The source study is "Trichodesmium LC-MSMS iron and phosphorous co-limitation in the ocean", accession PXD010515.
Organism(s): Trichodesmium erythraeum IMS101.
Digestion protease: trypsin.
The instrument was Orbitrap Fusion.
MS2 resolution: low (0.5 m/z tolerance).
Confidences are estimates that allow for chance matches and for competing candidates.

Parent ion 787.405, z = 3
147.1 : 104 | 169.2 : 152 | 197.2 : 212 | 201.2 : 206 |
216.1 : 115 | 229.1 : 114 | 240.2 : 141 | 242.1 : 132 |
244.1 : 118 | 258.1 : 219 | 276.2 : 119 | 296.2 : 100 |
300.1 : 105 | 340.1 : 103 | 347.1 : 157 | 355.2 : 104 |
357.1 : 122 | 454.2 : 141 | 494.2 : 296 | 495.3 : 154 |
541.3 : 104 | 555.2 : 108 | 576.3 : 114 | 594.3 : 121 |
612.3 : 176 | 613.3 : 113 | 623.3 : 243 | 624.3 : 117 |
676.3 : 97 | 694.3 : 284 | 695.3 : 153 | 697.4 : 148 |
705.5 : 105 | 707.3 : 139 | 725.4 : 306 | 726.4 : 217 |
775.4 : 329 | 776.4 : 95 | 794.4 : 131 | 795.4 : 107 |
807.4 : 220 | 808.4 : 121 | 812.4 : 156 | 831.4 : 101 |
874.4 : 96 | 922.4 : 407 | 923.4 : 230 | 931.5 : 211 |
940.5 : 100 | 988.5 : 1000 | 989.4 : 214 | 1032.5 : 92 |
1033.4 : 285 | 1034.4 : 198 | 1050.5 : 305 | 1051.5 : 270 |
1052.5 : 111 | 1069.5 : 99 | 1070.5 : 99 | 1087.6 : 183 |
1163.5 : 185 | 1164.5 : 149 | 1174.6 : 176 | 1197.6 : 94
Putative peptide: PVVGTTGLSQEQIQDLAEFAEK (almost certain, 99%)
Formula: C103H166N26O37; Theoretical neutral mass: 2359.1907 Da; Share of listed intensity explained: 49%; Order not fixed by the main ion series: P1-V2, G4-T5
Matched peaks:
147.1 : 104 [y1] | 169.2 : 152 [a2] | 197.2 : 212 [b2] | 201.2 : 206 [n/a] |
216.1 : 115 [n/a] | 229.1 : 114 [n/a] | 240.2 : 141 [n/a] | 242.1 : 132 [n/a] |
244.1 : 118 [n/a] | 258.1 : 219 [y2-H2O] | 276.2 : 119 [y2] | 296.2 : 100 [b3] |
300.1 : 105 [n/a] | 340.1 : 103 [n/a] | 347.1 : 157 [y3] | 355.2 : 104 [n/a] |
357.1 : 122 [n/a] | 454.2 : 141 [b5] | 494.2 : 296 [y4] | 495.3 : 154 [n/a] |
541.3 : 104 [n/a] | 555.2 : 108 [b6] | 576.3 : 114 [n/a] | 594.3 : 121 [b7-H2O] |
612.3 : 176 [b7] | 613.3 : 113 [n/a] | 623.3 : 243 [y5] | 624.3 : 117 [y5 13C] |
676.3 : 97 [y6-H2O] | 694.3 : 284 [y6] | 695.3 : 153 [y6 13C] | 697.4 : 148 [a8] |
705.5 : 105 [n/a] | 707.3 : 139 [n/a] | 725.4 : 306 [b8] | 726.4 : 217 [n/a] |
775.4 : 329 [n/a] | 776.4 : 95 [n/a] | 794.4 : 131 [n/a] | 795.4 : 107 [n/a] |
807.4 : 220 [y7] | 808.4 : 121 [y7 13C] | 812.4 : 156 [b9] | 831.4 : 101 [n/a] |
874.4 : 96 [n/a] | 922.4 : 407 [y8] | 923.4 : 230 [n/a] | 931.5 : 211 [n/a] |
940.5 : 100 [b10] | 988.5 : 1000 [n/a] | 989.4 : 214 [n/a] | 1032.5 : 92 [y9-H2O] |
1033.4 : 285 [y9-NH3 or y19++] | 1034.4 : 198 [n/a] | 1050.5 : 305 [y9] | 1051.5 : 270 [n/a] |
1052.5 : 111 [n/a] | 1069.5 : 99 [b11] | 1070.5 : 99 [n/a] | 1087.6 : 183 [n/a] |
1163.5 : 185 [y10] | 1164.5 : 149 [y10 13C] | 1174.6 : 176 [n/a] | 1197.6 : 94 [b12]